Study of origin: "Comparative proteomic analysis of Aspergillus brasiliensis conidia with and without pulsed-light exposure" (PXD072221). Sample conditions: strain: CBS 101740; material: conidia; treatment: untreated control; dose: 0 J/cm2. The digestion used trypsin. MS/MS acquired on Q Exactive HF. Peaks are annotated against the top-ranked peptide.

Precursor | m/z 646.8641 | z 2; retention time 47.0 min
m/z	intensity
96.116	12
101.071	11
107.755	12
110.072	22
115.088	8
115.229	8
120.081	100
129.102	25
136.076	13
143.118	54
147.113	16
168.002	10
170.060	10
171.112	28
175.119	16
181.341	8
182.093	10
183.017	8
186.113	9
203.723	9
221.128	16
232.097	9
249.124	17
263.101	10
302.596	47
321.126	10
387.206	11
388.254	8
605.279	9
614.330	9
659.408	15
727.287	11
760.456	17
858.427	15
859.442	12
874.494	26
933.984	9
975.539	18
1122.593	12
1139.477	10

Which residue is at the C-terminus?
Residue: lysine (K).

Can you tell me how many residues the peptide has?
Its length is 12 residues.

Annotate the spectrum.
{"147.113": "y1+ +K", "388.254": "y3+ +QL", "659.408": "y6+ +SAI", "760.456": "y7+ +T", "874.494": "y8+ +N", "975.539": "y9+ +T", "171.112": "b2+ +AV", "129.102": "y1-H2O+", "143.118": "a2+", "221.128": "int(FT-CO)", "249.124": "int(FT)", "101.071": "immonium Q", "120.081": "immonium F"}

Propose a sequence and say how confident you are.
AVFTNTSAIQLK - 0.99

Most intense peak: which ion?
You are looking at immonium F at m/z 120.081, which corresponds to the immonium ion of phenylalanine.

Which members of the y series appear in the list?
y1, y3, y6, y7, y8 and y9.

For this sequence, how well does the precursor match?
Compared with the calculated m/z (646.8641), the error amounts to 0.0 ppm.

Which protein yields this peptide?
Coatomer subunit delta (ASPBRDRAFT_39296, A0A1L9UR04), residues 342 to 353.